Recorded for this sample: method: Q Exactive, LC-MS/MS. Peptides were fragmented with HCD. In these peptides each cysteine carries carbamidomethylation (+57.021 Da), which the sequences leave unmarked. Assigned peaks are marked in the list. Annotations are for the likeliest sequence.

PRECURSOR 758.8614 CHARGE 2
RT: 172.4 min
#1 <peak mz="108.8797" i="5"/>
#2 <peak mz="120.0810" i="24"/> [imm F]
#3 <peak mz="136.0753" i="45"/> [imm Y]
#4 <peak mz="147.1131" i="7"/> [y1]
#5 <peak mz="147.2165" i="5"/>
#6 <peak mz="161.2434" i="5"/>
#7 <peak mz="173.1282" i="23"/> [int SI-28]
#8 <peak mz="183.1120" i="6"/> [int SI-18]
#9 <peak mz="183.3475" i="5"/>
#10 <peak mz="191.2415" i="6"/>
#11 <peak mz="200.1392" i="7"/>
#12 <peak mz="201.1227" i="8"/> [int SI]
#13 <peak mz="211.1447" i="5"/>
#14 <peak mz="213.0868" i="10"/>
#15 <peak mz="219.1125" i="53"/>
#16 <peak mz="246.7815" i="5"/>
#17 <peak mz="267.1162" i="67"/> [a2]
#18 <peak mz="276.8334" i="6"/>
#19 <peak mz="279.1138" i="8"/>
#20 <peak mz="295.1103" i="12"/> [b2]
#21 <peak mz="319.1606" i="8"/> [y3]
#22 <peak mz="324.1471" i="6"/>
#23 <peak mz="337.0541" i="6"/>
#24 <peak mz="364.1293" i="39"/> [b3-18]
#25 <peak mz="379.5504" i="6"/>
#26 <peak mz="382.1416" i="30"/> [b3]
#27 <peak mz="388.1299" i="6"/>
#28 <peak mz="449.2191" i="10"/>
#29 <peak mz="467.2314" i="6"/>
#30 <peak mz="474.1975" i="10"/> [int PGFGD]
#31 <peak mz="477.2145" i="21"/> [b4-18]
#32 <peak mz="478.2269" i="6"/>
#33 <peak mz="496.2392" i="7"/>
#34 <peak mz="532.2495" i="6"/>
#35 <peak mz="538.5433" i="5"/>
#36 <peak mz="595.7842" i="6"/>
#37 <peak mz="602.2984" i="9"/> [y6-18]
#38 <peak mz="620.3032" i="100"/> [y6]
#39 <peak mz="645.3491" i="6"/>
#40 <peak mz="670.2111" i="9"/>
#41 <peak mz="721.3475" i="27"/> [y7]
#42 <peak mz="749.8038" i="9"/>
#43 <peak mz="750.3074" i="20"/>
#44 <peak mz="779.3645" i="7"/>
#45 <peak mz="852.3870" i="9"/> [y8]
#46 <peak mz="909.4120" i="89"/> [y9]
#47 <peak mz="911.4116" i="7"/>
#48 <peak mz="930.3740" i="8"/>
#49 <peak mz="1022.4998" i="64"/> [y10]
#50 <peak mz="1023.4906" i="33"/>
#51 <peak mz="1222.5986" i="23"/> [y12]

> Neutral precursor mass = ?
1515.708 Da, found by subtracting 1.00728 from the m/z and multiplying the difference by 2.

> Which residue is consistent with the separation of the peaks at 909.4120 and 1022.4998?
The residue mass of leucine or isoleucine (L/I) is 113.0841, which matches the gap of 113.0878.

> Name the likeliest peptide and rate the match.
YMSILGMTPGFGDK [99%]

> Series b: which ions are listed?
b2 and b3.

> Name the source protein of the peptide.
Glutamate dehydrogenase 1, mitochondrial (GLUD1, P00367), residues 289 to 302.

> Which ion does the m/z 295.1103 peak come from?
The ion observed at m/z 295.1103 is b2. It represents the first 2 residues (YM), charge 1+.

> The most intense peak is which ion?
The peak at m/z 620.3032 belongs to y6, i.e. the last 6 residues (PGFGDK), charge 1+.